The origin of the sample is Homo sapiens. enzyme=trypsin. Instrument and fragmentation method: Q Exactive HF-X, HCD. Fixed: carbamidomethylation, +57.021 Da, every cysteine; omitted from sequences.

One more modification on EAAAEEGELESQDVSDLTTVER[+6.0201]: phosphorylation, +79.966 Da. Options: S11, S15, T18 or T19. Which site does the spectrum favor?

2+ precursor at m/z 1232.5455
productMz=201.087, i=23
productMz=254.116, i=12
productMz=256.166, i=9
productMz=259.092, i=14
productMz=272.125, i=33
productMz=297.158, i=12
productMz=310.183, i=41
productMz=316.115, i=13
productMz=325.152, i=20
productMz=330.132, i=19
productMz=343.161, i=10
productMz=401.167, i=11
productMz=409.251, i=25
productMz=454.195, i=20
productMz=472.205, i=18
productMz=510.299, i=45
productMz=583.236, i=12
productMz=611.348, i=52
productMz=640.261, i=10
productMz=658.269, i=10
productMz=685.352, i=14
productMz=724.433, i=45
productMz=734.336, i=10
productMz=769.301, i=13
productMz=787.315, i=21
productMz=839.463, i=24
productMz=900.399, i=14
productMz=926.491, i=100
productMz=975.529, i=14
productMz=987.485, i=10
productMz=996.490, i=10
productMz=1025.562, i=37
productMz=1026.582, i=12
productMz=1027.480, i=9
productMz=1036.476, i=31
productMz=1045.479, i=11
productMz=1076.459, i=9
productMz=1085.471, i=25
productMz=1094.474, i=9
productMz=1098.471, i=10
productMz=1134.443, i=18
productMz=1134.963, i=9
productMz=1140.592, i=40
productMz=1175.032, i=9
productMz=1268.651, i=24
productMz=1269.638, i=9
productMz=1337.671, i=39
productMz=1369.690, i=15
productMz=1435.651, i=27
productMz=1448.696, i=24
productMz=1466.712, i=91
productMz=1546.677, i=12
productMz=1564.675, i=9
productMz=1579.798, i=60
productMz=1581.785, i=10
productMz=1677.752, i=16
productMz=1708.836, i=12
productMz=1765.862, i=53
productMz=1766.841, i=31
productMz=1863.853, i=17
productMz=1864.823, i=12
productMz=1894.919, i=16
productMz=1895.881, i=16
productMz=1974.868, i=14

A fit to y8 at 926.491, y9 at 1025.562 and y10 at 1140.592 is obtained with S11 and not with S15. Evidence: y5 at 611.348, y6 at 724.433 and y8 at 926.491. Fits S11. Does not fit T18. Take y4 at 510.299, y5 at 611.348 and y8 at 926.491: this evidence fits S11 and not T19. The peptide is EAAAEEGELES[+79.9663]QDVSDLTTVER[+6.0201]; the site is S11.

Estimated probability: 99%
Labelled peaks: 310.183 (y2) | 409.251 (y3) | 510.299 (y4) | 611.348 (y5) | 724.433 (y6) | 839.463 (y7) | 926.491 (y8) | 1025.562 (y9) | 1140.592 (y10) | 1268.651 (y11) | 1435.651 (y12) | 1564.675 (y13) | 1863.853 (y16) | 201.087 (b2) | 272.125 (b3) | 343.161 (b4) | 472.205 (b5) | 658.269 (b7) | 787.315 (b8) | 900.399 (b9) | 1337.671 (y12-98) | 1466.712 (y13-98) | 1546.677 (y13-18) | 1579.798 (y14-98) | 1708.836 (y15-98) | 1765.862 (y16-98) | 1894.919 (y17-98) | 1974.868 (y17-18) | 254.116 (b3-18) | 325.152 (b4-18) | 454.195 (b5-18) | 583.236 (b6-18) | 640.261 (b7-18) | 769.301 (b8-18) | 1098.471 (b11-98) | 259.092 (int EE) | 316.115 (int EEG) | 330.132 (int AEE) | 401.167 (int AAEE)